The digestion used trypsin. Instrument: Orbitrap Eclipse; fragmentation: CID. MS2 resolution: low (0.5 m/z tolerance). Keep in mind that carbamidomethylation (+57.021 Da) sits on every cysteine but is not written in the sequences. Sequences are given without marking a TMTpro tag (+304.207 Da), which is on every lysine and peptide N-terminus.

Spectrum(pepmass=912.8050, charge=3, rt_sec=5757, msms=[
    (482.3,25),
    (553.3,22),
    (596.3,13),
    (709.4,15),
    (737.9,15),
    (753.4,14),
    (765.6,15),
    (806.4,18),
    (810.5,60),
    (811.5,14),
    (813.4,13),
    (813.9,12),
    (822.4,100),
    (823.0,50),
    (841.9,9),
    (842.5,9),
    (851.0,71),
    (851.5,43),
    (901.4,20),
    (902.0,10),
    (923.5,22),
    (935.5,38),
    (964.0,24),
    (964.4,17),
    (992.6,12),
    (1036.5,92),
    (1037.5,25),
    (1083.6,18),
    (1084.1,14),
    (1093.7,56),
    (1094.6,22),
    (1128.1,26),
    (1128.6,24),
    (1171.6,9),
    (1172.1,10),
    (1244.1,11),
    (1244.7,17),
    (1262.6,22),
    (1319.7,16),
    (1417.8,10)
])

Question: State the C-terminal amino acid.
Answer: Arginine (R)

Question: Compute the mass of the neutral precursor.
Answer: Take the m/z, subtract 1.00728, multiply what remains by 3, and you get 2735.393 Da.

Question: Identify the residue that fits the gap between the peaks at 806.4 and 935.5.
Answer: The separation is 129.1, consistent with glutamate (E) at residue mass 129.0.

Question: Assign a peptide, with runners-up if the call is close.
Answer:
#1 MCPIETPEGPNIGLIGSLASYGR (99%)

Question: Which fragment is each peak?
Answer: y(4) (482.3), y(5) (553.3), b(2) (596.3), y(14)(2+) (709.4), y(15)(2+) (737.9), y(7) (753.4), b(4) (806.4), y(8) (810.5), y(8) M+1 (811.5), b(12)-H2O(2+) (813.4), b(12)(2+) (822.4), b(13)-H2O(2+) or y(17)-H2O(2+) (841.9), y(17)(2+) or b(13)(2+) (851.0), y(18)(2+) (901.4), y(9) (923.5), b(5) (935.5), b(15)(2+) (964.0), b(16)(2+) (992.6), b(6) or y(10) (1036.5), b(18)-H2O(2+) (1083.6), y(11) (1093.7), y(11) M+1 (1094.6), b(19)(2+) (1128.1), b(20)(2+) (1171.6), b(21)-H2O(2+) (1244.1), b(8) (1262.6), b(9) (1319.7), y(14) (1417.8)

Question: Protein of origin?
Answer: DNA-directed RNA polymerase subunit beta (rpoB, A0A291QE99), residues 469 to 491.